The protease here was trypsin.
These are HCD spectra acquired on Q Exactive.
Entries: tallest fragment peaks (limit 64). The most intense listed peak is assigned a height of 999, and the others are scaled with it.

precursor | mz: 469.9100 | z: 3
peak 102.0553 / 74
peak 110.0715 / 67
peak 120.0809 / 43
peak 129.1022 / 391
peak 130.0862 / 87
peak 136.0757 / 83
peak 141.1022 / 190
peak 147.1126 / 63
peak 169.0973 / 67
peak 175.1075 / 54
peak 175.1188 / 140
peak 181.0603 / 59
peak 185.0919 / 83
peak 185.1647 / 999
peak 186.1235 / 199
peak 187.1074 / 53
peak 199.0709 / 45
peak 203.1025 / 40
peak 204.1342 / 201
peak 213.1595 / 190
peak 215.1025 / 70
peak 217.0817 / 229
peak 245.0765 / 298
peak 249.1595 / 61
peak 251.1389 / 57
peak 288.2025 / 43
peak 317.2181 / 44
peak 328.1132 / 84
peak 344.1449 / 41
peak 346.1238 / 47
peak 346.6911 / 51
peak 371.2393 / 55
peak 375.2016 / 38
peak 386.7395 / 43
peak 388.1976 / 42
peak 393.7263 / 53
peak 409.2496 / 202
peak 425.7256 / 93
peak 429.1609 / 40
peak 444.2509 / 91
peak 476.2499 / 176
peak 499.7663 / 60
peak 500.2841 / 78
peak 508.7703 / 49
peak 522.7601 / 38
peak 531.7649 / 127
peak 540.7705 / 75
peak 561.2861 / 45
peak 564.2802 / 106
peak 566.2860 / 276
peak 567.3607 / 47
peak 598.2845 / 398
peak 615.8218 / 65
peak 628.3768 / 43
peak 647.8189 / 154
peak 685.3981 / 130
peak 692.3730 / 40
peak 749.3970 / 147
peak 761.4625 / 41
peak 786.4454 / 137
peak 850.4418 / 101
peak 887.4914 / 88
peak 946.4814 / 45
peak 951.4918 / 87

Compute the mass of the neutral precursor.
(m/z − 1.00728) × 3 = 1406.708 Da.

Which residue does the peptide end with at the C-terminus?
That is arginine (R).

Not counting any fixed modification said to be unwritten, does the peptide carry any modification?
Yes, report oxidation on M10.

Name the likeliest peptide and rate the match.
1. LVDETTGKEM(ox)IR, 0.99

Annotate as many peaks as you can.
102.0553 → imm E
175.1075 → TT-CO internal
175.1188 → y(1)
185.0919 → TT-H2O internal
185.1647 → a(2)
186.1235 → GK internal
187.1074 → VD-CO internal
203.1025 → TT internal
213.1595 → b(2)
215.1025 → VD internal
217.0817 → DE-CO internal
245.0765 → DE internal
288.2025 → y(2)
328.1132 → DET-H2O internal
344.1449 → VDE internal
346.1238 → DET internal
346.6911 → y(5)++
371.2393 → y(3)-CH4SO
375.2016 → y(6)++
393.7263 → y(7)-CH4SO++
425.7256 → y(7)++
444.2509 → y(8)-CH4SO++
476.2499 → y(8)++
500.2841 → y(4)-CH4SO
508.7703 → y(9)-CH4SO++
531.7649 → y(9)-H2O++
540.7705 → y(9)++
564.2802 → y(4)
566.2860 → y(10)-CH4SO++
598.2845 → y(10)++
615.8218 → y(11)-CH4SO++
628.3768 → y(5)-CH4SO
647.8189 → y(11)++
685.3981 → y(6)-CH4SO
692.3730 → y(5)
749.3970 → y(6)
786.4454 → y(7)-CH4SO
850.4418 → y(7)
887.4914 → y(8)-CH4SO
951.4918 → y(8)

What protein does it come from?
Bacterial stress protein (yceD_2, C7G892), residues 132 to 143.

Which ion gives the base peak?
Ion a(2) is the peak at m/z 185.1647: the first 2 residues (LV), charge 1+, minus CO.

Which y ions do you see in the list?
y1, y2, y4, y5, y6, y7, y8, y9, y10 and y11.